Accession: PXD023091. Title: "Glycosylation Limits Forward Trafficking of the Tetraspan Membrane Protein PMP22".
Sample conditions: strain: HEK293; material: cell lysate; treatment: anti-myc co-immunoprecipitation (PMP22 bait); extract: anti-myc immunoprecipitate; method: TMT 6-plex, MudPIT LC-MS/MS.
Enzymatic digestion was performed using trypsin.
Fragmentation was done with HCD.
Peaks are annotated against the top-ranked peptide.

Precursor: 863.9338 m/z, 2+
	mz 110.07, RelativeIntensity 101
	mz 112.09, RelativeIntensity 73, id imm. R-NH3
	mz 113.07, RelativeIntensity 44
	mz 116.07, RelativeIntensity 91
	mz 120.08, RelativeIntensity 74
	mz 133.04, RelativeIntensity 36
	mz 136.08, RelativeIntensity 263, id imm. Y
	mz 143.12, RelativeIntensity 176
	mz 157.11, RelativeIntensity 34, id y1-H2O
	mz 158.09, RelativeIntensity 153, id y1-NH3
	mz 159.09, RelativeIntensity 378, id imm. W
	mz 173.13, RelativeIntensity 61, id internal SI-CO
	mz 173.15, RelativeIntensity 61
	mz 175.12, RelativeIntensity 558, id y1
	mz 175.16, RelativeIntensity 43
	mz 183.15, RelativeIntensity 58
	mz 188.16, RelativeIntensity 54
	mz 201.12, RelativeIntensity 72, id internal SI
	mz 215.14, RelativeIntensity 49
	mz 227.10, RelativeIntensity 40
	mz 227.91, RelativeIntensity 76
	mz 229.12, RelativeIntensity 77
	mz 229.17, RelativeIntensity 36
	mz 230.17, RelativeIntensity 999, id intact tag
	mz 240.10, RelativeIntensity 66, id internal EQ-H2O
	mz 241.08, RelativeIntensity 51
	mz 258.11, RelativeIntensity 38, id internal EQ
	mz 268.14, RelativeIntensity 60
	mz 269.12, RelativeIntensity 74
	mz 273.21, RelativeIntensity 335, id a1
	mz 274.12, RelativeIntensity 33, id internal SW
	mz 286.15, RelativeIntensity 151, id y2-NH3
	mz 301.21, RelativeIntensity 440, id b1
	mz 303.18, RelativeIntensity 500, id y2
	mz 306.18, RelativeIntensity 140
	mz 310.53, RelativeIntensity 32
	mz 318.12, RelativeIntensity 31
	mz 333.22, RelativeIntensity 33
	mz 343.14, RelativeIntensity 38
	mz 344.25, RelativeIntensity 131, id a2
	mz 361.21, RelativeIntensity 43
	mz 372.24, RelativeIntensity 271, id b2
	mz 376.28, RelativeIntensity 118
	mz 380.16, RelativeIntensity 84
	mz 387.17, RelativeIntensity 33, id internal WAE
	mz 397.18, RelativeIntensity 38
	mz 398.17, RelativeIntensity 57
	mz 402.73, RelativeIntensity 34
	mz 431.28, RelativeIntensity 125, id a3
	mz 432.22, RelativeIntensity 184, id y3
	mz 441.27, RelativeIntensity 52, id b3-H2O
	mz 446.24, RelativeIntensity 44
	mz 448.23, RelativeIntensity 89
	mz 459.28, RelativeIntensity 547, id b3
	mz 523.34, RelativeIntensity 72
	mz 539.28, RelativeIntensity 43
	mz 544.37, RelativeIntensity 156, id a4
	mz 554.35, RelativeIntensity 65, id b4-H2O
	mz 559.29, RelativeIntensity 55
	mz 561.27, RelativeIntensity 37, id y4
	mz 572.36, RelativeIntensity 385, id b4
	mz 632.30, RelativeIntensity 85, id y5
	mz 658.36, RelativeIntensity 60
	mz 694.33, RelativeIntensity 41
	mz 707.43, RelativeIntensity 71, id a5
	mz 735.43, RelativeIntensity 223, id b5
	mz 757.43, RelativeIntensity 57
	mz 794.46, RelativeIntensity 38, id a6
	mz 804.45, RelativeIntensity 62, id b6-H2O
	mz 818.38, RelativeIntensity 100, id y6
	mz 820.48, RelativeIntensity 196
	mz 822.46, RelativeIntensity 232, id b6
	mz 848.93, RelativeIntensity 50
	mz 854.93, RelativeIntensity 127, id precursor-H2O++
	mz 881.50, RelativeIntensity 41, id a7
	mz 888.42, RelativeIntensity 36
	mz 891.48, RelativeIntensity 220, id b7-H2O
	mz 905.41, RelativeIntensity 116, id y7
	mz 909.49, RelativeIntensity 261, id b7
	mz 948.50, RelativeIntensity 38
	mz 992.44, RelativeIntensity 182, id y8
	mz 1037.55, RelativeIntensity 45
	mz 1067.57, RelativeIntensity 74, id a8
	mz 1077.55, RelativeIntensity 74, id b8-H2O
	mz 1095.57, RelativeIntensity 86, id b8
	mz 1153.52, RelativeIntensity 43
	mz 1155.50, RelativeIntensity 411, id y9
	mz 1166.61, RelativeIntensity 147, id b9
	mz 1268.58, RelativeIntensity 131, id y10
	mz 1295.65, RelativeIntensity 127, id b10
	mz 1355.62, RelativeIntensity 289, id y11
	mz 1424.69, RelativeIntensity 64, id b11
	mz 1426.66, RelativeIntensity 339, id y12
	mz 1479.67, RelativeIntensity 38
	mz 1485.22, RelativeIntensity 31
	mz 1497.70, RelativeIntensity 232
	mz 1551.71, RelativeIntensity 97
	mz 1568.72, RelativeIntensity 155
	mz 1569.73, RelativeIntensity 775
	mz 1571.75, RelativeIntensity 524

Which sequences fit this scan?
[TMT6plex]-AASIYSSWAEEQR
Estimated probability: 99%

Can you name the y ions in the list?
y1, y2, y3, y4, y5, y6, y7, y8, y9, y10, y11 and y12.